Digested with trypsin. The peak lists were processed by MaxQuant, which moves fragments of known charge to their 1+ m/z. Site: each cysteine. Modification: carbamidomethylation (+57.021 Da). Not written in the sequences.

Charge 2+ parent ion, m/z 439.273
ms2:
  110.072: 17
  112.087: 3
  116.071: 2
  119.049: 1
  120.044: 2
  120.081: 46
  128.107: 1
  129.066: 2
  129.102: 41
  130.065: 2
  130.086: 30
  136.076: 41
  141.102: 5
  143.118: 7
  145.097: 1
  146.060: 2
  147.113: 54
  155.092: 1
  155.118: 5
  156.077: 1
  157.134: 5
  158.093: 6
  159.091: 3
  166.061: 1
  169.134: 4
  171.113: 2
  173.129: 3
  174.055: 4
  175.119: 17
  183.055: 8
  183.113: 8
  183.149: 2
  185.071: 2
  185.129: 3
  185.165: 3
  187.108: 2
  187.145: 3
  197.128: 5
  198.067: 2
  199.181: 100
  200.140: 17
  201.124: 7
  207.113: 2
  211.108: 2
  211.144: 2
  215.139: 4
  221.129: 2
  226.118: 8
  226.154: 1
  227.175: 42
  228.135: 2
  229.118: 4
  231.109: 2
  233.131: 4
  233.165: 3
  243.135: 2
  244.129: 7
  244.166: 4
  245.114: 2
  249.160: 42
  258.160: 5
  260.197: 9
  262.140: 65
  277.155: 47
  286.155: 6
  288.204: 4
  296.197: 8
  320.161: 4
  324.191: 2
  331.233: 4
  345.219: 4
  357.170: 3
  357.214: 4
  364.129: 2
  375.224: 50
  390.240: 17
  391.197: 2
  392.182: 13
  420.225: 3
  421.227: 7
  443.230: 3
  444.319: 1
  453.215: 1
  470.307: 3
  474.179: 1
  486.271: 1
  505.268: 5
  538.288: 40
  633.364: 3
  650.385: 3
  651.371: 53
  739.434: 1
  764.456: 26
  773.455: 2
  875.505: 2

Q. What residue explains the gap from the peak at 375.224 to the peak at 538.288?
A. The spacing comes out at 163.064. That corresponds to tyrosine (Y), residue mass 163.063.

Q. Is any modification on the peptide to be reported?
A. No reportable modification.

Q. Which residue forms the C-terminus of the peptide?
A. Lysine, K.

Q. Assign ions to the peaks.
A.
- y1, 147.113
- y2, 262.140
- y3, 375.224
- y4, 538.288
- y5, 651.371
- y6, 764.456
- b2, 227.175
- y1-H2O, 129.102
- y1-NH3, 130.086
- y2-H2O, 244.129
- y2-NH3, 245.114
- y3-H2O, 357.214
- y5-H2O, 633.364
- a2, 199.181
- LD-CO internal, 201.124
- LD internal, 229.118
- LY-CO internal, 249.160
- LY internal, 277.155
- LLY internal, 390.240
- YLD internal, 392.182
- LYLD internal, 505.268
- Imm-Y, 136.076

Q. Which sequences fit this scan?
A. ILLYLDK (good, 85%) or LIIYLDK (speculative, 15%)

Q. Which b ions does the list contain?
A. b2.

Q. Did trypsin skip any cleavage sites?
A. Zero.

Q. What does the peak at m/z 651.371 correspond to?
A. Peak m/z 651.371 -> y5: the last 5 residues (LYLDK), charge 1+.